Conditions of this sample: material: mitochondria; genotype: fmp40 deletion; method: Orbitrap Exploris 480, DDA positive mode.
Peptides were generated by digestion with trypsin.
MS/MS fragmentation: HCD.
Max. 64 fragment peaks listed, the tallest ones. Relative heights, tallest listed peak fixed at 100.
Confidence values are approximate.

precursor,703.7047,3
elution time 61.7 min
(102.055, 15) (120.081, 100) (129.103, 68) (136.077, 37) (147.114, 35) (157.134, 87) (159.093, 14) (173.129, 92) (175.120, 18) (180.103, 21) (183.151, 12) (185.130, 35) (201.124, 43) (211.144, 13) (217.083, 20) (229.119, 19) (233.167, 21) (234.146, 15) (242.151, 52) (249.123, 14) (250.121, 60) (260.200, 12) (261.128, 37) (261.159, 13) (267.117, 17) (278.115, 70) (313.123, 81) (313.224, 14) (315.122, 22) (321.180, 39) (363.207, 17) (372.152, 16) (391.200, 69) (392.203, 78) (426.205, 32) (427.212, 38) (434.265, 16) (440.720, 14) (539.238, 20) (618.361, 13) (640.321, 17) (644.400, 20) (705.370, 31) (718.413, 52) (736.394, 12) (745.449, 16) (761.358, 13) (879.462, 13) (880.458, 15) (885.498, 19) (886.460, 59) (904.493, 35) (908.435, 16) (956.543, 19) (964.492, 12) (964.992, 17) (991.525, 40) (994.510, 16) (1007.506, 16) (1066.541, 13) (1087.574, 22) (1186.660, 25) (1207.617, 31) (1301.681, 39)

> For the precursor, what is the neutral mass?
Evaluating 3 × (m/z − 1.00728) gives 2108.092 Da.

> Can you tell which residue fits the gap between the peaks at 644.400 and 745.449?
Here the gap is 101.049, a match for threonine (T) with its residue mass of 101.048.

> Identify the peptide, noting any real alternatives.
FLDDRNFVEVETPILSSK 99%

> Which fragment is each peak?
imm(E) (102.06); imm(F) (120.08); y1-H2O (129.10); y1 (147.11); a2 (233.17); y2 (234.15); b2 (261.16); y3 (321.18); y4 (434.27); y6 (644.40); y7 (745.45); b6 (761.36); b15-NH3²⁺ (886.46); b7 (908.44); y9-NH3 (956.54); b8 (1007.51)

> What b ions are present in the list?
b2, b6, b7 and b8.

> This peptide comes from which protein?
Lysine--tRNA ligase, mitochondrial (MSK1, P32048), residues 240 to 257.

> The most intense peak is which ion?
The peak at m/z 120.081 is assigned to imm(F), which represents the immonium ion of phenylalanine.

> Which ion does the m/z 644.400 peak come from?
Identity of m/z 644.400: y6 - the last 6 residues (PILSSK), charge 1+.